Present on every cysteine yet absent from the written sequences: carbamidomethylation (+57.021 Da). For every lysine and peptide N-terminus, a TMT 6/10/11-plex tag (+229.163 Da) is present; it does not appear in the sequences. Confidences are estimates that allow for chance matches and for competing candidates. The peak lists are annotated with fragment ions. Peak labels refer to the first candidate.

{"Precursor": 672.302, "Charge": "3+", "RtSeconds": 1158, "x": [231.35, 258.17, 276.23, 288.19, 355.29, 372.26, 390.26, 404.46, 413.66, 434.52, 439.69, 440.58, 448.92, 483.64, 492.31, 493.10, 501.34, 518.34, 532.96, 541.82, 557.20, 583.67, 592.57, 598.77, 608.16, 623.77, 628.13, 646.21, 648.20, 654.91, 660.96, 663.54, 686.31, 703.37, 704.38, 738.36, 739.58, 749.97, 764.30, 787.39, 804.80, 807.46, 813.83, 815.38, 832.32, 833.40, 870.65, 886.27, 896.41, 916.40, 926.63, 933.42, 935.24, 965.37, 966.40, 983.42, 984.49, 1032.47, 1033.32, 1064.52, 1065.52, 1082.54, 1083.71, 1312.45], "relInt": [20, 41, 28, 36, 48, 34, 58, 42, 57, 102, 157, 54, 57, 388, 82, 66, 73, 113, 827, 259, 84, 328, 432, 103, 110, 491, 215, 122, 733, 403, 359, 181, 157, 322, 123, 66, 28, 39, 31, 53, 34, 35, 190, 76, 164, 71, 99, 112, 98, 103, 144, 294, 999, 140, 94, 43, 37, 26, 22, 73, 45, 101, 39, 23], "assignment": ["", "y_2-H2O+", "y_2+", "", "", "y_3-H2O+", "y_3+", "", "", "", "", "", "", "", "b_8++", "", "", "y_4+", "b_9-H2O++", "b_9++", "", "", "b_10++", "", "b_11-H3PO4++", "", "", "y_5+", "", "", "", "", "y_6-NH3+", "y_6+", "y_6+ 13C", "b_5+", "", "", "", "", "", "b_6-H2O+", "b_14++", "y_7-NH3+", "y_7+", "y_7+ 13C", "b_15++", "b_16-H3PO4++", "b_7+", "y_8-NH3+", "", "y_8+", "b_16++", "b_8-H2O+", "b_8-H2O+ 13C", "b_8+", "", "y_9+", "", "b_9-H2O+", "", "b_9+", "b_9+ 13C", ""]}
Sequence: GQGS(ph)VSASVTEGQQNEQ
Confidence: 90%
Lower-ranked matches: GQGSVS(ph)ASVTEGQQNEQ - 10%
Localization is not certain.
Modified residues: phosphorylation on S4; Intensity explained: 55%; Cleavages seen: 11 of 16; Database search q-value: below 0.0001; Source protein: Protein SEC13 homolog (SEC13, P55735); Location: 306-322; Observed mass: 2013.884 Da; Stretches of unproven order: G1-V5, S6-A7

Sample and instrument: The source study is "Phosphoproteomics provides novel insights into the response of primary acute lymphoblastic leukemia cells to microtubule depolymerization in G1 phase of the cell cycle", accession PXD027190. This sample is of Homo sapiens origin. Recorded for this sample: strain: ALL-5 primary acute lymphoblastic leukemia cells; material: cells (G1 phase, elutriated); health: acute lymphoblastic leukemia; medium: Iscove's Modified Dulbecco's Medium with supplements; extract: phosphopeptide enriched (TiO2 and Fe-NTA). For digestion, trypsin was used. Instrument of acquisition: Orbitrap Fusion Lumos. Fragment tolerance: 0.5 m/z.